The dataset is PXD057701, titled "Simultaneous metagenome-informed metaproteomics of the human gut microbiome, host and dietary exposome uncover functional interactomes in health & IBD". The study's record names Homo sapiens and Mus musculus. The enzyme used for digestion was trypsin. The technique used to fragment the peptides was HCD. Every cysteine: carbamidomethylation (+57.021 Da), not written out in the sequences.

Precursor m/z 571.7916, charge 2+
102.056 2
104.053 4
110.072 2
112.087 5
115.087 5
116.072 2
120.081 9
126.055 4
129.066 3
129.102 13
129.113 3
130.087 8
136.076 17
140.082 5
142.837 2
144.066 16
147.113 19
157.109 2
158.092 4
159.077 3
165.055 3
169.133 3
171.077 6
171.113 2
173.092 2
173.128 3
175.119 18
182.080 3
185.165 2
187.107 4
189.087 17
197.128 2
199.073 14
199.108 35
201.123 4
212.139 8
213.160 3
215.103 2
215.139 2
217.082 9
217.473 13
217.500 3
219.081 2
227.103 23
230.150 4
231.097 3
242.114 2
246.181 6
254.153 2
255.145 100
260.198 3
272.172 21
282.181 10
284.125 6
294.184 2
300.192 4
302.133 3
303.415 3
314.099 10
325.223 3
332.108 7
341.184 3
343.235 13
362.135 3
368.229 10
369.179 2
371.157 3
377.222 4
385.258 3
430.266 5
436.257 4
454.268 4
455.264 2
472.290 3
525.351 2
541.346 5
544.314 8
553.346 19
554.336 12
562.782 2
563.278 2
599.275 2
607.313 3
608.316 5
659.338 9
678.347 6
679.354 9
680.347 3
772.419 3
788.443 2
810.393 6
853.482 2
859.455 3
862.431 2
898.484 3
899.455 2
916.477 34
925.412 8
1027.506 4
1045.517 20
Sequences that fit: {"PEGSIDNSPVK": "high"}
Modifications: none | Chemical formula: C48H79N13O19 | Backbone bonds with an ion: 10 of 10 | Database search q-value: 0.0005 | Neutral mass: 1141.569 Da | Specificity: one end was not made by the enzyme | Order not fixed by the main ion series: none
Matched peaks: a2 at 199.108 | y9 at 916.477 | b2 at 227.103 | y10 at 1045.517 | y1 at 147.113 | y1-H2O at 129.102 | y3 at 343.235 | y6 at 659.338 | y1-NH3 at 130.087 | y5 at 544.314 | b3 at 284.125 | y2 at 246.181 | y4 at 430.266 | y10-H2O at 1027.506 | y8 at 859.455 | b4 at 371.157 | y7 at 772.419 | y3-H2O at 325.223 | b6 at 599.275 | p-NH3²⁺ at 563.278 | y9-NH3 at 899.455 | p-H2O²⁺ at 562.782 | immonium E at 102.056